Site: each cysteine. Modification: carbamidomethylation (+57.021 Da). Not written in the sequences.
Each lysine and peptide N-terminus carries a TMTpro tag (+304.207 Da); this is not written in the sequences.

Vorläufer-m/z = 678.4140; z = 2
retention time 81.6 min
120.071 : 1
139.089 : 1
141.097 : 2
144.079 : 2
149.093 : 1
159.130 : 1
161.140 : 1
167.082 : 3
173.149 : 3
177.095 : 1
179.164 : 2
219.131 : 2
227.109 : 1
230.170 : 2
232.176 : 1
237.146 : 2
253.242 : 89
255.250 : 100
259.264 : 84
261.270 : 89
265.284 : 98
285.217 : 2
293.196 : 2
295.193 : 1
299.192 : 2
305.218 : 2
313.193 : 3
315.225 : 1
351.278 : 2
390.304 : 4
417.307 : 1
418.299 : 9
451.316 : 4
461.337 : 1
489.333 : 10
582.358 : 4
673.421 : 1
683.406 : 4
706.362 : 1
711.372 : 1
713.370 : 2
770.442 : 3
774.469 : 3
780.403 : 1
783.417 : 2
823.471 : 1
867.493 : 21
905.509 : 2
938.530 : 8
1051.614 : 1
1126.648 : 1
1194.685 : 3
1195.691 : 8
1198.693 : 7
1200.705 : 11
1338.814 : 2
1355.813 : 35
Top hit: LAPSTMK, probability 90%
Chemical formula: C48[13C]14H108N10[15N]4O16S | Calculated monoisotopic mass: 1354.8140 Da | Error: -0.4 ppm | Bond coverage: 6 of 6 | Observed mass: 1354.813 Da | Peptide ends: one end was not made by the enzyme | Residues the ladder does not order: none
Identified fragments:
ion	m/z
a1	390.304
b1	418.299
y1	451.316
a2	461.337
b2	489.333
y2	582.358
b4	673.421
y3	683.406
y4	770.442
b5	774.469
y5	867.493
b6	905.509
y6	938.530
precursor	1355.813

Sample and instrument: The sample was prepared from Cricetulus griseus. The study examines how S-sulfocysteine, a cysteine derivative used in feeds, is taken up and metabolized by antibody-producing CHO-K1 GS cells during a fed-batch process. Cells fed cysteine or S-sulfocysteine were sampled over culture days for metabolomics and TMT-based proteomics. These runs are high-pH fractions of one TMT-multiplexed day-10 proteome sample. Recorded for this sample: run type: fraction series; strain: CHO-K1 GS; material: cells; extract: tryptic peptides, high pH reversed-phase fraction; fraction: fraction 4. Protein cleavage by trypsin. The instrument was timsTOF Pro.